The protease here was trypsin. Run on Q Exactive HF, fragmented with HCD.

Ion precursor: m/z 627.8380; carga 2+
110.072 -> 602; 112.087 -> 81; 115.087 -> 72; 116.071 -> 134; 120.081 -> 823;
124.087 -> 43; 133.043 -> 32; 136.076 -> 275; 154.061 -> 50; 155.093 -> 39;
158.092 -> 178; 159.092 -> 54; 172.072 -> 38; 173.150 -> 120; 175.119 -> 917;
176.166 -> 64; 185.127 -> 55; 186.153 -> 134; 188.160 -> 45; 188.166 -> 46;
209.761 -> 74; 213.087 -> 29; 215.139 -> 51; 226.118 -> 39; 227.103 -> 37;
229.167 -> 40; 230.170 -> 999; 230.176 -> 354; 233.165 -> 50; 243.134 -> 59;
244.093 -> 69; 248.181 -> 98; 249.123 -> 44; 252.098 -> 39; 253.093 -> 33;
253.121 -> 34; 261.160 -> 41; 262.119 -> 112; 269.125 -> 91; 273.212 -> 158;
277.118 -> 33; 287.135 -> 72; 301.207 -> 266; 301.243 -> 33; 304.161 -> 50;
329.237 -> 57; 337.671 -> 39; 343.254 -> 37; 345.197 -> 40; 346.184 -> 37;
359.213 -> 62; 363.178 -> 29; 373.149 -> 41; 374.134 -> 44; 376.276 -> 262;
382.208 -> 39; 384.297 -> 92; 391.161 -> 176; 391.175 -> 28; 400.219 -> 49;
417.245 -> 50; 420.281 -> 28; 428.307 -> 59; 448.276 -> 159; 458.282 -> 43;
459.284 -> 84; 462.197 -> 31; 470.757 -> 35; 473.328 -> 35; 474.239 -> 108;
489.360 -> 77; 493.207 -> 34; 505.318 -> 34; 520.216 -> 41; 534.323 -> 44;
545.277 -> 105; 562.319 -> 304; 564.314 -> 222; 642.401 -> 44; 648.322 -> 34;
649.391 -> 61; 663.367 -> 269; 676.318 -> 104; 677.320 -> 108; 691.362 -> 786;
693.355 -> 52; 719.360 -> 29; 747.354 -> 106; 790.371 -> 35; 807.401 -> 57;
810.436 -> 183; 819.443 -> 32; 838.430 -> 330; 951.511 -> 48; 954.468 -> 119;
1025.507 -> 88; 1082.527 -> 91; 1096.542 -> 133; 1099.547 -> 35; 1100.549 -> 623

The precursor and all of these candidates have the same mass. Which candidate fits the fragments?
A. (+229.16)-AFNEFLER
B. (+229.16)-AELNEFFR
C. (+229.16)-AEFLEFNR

A. Ion matches (b and y): 13 for A, 3 for B and 4 for C.

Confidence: 99%
What each peak is: {"y1": 175.12, "y2": 304.16, "y3": 417.25, "y4": 564.31, "y5": 693.36, "y6": 807.40, "y7": 954.47, "b1": 301.21, "b2": 448.28, "b3": 562.32, "b4": 691.36, "b5": 838.43, "b6": 951.51, "y1-NH3": 158.09, "y2-NH3": 287.14, "y3-NH3": 400.22, "y6-NH3": 790.37, "a1": 273.21, "a2": 420.28, "a3": 534.32, "a4": 663.37, "a5": 810.44, "int(FNE-H2O)": 373.15, "int(FNE)": 391.16, "imm R-NH3": 112.09, "imm F": 120.08, "whole tag": 230.17}